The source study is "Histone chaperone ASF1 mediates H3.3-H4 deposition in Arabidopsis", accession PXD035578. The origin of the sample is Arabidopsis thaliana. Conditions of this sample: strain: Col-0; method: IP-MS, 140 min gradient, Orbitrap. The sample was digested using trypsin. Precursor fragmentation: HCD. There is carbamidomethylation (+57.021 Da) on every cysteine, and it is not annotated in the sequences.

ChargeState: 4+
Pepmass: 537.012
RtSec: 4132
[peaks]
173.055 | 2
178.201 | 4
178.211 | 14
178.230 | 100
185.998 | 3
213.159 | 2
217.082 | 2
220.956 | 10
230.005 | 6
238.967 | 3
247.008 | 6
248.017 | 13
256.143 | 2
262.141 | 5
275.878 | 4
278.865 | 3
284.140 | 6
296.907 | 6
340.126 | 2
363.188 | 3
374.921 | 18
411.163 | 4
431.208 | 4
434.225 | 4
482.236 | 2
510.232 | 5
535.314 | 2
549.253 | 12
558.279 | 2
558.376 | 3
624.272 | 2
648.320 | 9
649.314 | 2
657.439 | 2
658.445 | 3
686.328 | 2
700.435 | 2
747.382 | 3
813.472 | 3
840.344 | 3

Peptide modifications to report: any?
Negative.

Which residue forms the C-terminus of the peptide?
K, lysine.

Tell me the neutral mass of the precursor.
Evaluating 4 × (m/z − 1.00728) gives 2144.019 Da.

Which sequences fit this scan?
* ASDHVNTDKPWFVVDATDK (0.99)

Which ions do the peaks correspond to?
* 549.253 = y5
* 648.320 = y6
* 510.232 = b5
* 262.141 = y2
* 411.163 = b4
* 434.225 = y4
* 840.344 = b8
* 363.188 = y3
* 482.236 = a5
* 624.272 = b6

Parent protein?
Large ribosomal subunit protein uL13c (RPL13, Q9SYL9), residues 95 to 113.

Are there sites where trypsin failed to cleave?
Count: 0.

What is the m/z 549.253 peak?
Peak m/z 549.253 -> y5: the last 5 residues (DATDK), charge 1+.